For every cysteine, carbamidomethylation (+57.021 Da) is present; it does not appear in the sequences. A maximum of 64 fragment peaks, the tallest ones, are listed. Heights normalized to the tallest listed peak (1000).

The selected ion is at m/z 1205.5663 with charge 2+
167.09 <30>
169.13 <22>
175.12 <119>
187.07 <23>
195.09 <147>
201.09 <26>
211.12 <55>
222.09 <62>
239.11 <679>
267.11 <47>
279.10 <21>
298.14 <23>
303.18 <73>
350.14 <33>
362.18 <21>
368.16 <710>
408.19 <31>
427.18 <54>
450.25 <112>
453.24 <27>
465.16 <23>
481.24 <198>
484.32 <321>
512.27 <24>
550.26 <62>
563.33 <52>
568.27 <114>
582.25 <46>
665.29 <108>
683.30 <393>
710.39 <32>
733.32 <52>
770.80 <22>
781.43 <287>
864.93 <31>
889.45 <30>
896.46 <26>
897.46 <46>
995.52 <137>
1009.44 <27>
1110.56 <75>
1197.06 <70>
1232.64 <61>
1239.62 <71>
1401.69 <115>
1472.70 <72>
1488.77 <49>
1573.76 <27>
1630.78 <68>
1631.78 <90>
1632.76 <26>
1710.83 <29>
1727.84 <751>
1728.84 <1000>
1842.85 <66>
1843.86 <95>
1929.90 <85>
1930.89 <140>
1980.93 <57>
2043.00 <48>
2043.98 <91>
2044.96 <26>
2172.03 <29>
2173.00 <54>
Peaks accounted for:
mz,ion
175.12,y1
303.18,y3
450.25,y4
563.33,y5
710.39,y6
781.43,y7
896.46,y8
995.52,y9
1110.56,y10
1401.69,y12
1472.70,y13
1573.76,y14
1630.78,y15
1727.84,y16
1842.85,y17
1929.90,y18
2043.00,y19
2172.03,y20
239.11,b2
368.16,b3
481.24,b4
568.27,b5
683.30,b6
1009.44,b10
1710.83,y16-NH3
350.14,b3-H2O
550.26,b5-H2O
665.29,b6-H2O
211.12,a2
1197.06,precursor-NH3++
187.07,internal DA
267.11,internal HE
1631.78,y15 isotope
1728.84,y16 isotope
1843.86,y17 isotope
2043.98,y19 isotope
Sequence: THELSDPGTAYQDVDAFLFGAR
Assignment confidence: confident, 99%
PTMs: none
Molecular formula: C107H156N28O36
Calculated monoisotopic mass: 2409.1237 Da
Matched intensity: 80%
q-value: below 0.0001
Measured neutral mass: 2409.118 Da

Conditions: Species in the dataset: Alteromonas macleodii and Ruegeria pomeroyi DSS-3. Experimental condition: strain: DSS-3; material: cells; medium: acetate. Digestion was done with trypsin. These spectra were measured on Orbitrap Fusion.